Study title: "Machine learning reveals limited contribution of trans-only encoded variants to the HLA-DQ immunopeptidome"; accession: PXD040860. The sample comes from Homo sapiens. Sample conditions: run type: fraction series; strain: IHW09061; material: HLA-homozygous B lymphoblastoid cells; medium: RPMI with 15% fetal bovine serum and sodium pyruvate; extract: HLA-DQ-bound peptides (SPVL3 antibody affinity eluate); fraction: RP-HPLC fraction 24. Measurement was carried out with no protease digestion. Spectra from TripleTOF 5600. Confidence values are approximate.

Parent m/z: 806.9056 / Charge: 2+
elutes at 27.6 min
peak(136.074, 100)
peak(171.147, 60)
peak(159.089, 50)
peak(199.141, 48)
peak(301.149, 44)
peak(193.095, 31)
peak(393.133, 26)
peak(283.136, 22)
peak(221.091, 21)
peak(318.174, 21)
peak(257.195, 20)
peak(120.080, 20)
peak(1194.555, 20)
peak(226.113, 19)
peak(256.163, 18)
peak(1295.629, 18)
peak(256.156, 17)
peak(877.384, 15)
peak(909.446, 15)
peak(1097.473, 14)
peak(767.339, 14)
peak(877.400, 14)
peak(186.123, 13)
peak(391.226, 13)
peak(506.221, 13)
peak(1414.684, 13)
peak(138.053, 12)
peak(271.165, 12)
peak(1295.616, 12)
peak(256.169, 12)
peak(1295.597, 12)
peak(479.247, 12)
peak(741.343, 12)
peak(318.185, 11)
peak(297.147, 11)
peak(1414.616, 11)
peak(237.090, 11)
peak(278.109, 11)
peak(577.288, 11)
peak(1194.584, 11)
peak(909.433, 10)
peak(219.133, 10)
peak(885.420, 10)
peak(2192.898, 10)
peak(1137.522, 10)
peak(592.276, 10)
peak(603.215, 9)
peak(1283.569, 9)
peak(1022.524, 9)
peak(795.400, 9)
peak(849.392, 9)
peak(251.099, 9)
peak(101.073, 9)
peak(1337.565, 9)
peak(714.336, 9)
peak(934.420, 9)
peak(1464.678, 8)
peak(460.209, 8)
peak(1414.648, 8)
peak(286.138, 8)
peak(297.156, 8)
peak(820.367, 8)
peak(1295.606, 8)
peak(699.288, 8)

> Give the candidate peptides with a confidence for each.
VVGYGDLNGKEYWL 99%

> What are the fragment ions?
136.074 [Y immonium], 171.147 [a2], 159.089 [W immonium], 199.141 [b2], 256.163 [b3], 1295.629 [b12], 909.446 [y7], 741.343 [b13^2+], 318.185 [y2], 1194.584 [y10], 592.276 [y4-18], 1022.524 [y8], 795.400 [y6], 1464.678 [b13-17], 1414.648 [y12], 286.138 [internal GDL]

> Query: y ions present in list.
y2, y6, y7, y8, y10 and y12.

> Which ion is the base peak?
The peak at m/z 136.074 comes from Y immonium, that is, the immonium ion of tyrosine.